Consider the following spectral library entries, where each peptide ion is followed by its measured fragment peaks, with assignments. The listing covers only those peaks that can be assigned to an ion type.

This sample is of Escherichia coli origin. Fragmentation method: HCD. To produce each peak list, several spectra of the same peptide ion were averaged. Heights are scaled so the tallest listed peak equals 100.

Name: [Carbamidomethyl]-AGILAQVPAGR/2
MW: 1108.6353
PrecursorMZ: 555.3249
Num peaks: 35
84.045 8 imm. Q-NH3
86.097 66 imm. L/I
101.072 32 a1
129.066 2 b1
141.102 2 internal PA-CO
143.118 9 internal GI-CO
157.134 5 internal LA-CO
158.093 15 a2
169.098 2 internal PA
169.134 3 internal VP-CO
171.113 4 internal GI
175.119 12 y1
185.129 5 internal LA
186.088 100 b2
197.129 3 internal VP
199.181 4 internal IL-CO
200.105 3 internal AQ
227.176 3 internal IL
271.177 10 a3
299.172 45 b3
313.188 4 internal LAQ
383.204 8 y4-NH3
384.262 2 a4
400.231 34 y4
412.257 13 b4
483.293 4 b5
499.300 15 y5
500.311 4 y5 isotope
610.333 5 y6-NH3
611.344 2 y6-NH3 isotope
627.360 24 y6
698.396 49 y7
811.481 49 y8
924.565 7 y9
981.587 7 y10
Posterior probability: 0.99

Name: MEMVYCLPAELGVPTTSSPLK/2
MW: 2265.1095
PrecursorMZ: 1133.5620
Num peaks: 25
169.097 4 internal PA
203.121 6 internal MV-CO
231.116 4 internal MV
233.095 9 a2
261.090 68 b2
267.080 6 internal YC
298.140 11 internal PAE
357.249 16 y3
360.158 6 internal EMV
366.147 5 internal VYC
380.163 6 internal YCL
392.131 47 b3
444.281 6 y4
463.204 7 a4
468.246 8 internal PAELG
491.200 12 b4
830.462 100 y8
929.528 7 y9
986.553 25 y10
1099.639 14 y11
1228.682 7 y12
1396.767 87 y14
1509.856 9 y15
1612.863 9 y16
1775.916 11 y17
Posterior probability: 0.99

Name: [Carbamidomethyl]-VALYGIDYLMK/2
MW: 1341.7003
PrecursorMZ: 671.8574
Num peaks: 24
129.103 100 a1
130.087 4 y1-NH3
136.076 9 imm. Y
143.118 2 internal GI-CO
147.113 7 y1
171.113 2 internal GI
200.140 71 a2
228.135 73 b2
249.161 4 internal LY-CO
277.156 5 internal LY
278.154 8 y2
279.098 3 internal DY
286.141 3 internal GID
341.220 14 b3
391.239 6 y3
392.184 6 internal IDY
392.236 1 y3 isotope
554.304 11 y4
669.330 7 y5
782.412 3 y6
839.437 17 y7
1002.500 17 y8
1115.584 17 y9
1186.617 7 y10
Posterior probability: 0.99

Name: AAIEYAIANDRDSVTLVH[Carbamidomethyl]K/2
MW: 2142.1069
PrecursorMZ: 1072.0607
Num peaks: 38
147.112 3 y1
243.135 3 internal IE
256.166 9 b3
294.157 3 internal VH[Carbamidomethyl]
323.184 26 y2-H2O
341.194 100 y2
385.210 10 b4
440.262 19 y3
553.349 3 y4
619.310 19 b6
654.394 12 y5
732.398 8 b7
786.891 12 b15-H2O++
795.893 7 b15++
803.439 3 b8
840.498 8 y7
879.965 9 y15++
944.484 6 y16++
999.006 23 b18++
1027.554 3 y18-H2O++
1063.058 49 prec-H2O++
1111.623 10 y9
1226.671 7 y10
1303.637 10 b12
1340.702 7 y11
1394.710 3 y12-NH3
1411.726 11 y12
1489.734 8 b14
1524.820 9 y13
1572.780 3 b15-H2O
1590.774 7 b15
1595.843 6 y14
1675.867 6 a16
1703.860 19 b16
1758.914 3 y15
1759.900 6 y15 isotope
1774.937 31 a17
1802.931 82 b17
Posterior probability: 0.99